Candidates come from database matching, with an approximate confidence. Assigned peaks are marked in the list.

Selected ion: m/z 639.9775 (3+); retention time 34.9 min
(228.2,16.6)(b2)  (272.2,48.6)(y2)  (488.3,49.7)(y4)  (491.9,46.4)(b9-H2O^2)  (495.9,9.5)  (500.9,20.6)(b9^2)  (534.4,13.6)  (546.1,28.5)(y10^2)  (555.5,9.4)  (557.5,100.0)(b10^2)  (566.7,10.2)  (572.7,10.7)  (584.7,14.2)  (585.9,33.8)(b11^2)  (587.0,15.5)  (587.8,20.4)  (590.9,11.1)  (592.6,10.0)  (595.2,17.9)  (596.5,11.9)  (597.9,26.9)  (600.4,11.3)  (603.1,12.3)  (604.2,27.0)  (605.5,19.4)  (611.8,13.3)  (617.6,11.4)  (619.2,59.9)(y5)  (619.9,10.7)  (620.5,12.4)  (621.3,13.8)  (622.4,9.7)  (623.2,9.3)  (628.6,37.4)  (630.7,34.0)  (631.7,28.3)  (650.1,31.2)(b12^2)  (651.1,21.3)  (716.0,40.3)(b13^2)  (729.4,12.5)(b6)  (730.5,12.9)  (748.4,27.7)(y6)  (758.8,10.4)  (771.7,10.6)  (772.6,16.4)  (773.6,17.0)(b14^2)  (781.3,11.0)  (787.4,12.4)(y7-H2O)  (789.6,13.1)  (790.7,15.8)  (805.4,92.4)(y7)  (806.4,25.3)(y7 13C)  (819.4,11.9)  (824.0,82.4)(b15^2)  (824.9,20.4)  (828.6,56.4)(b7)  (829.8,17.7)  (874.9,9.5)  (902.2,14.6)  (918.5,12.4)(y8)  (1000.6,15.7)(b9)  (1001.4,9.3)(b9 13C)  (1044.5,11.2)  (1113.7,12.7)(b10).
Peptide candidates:
1) VQMPC[Carbamidomethyl]LVTALGEMN[Deamidated]TPR (0.95)
Theoretical neutral mass: 1916.9158 Da
Precursor mass error: -2.7 ppm
Bond coverage: 10 of 16
Measured neutral mass: 1916.911 Da
Residues whose order the peaks leave open: V1-Q2, M3-L6, T8-A9, P16-R17

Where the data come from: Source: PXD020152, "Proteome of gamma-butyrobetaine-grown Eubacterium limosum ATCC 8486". Taxon: Eubacterium limosum. Experimental condition: strain: ATCC 8486; genome: CP019962.1; material: cells; treatment: gamma-butyrobetaine as growth substrate; dose: 50 mM; medium: defined anaerobic low salt medium. enzyme=trypsin. MS/MS acquired on Orbitrap Fusion. Fragments were measured at unit resolution, so match them within 0.5 m/z.